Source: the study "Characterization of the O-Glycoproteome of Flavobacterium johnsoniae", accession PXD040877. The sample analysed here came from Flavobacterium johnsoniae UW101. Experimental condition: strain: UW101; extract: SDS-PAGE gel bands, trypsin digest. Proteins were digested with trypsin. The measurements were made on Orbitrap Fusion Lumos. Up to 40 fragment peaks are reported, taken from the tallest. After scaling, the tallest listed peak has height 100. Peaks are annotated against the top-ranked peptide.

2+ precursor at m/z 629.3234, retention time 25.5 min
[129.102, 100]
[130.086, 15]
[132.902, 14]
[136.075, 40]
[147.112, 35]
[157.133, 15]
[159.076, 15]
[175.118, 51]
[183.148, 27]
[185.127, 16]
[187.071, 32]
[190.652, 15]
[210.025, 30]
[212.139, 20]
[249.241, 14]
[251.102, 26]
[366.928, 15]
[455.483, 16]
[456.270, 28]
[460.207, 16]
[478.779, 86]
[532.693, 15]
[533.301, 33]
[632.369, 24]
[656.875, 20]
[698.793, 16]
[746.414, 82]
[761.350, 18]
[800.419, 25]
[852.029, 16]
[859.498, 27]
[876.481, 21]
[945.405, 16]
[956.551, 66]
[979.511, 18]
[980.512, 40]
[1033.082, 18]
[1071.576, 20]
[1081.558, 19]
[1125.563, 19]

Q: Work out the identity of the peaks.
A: y1 +R (175.118), y4 +TKE (533.301), y5 +V (632.369), y6 +N (746.414), y7 +L (859.498), y8 +P (956.551), y8^2+ (478.779), y9 +D (1071.576), b2 +GE (187.071), a2 (159.076)

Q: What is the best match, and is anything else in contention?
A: GEDPLNVTKER
Chance of being right: 0.99

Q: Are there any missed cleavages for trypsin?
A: Uncut after K9; total 1.

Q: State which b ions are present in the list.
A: b2.

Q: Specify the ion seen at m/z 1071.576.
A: The ion observed at m/z 1071.576 is y9. It represents the last 9 residues (DPLNVTKER), charge 1+.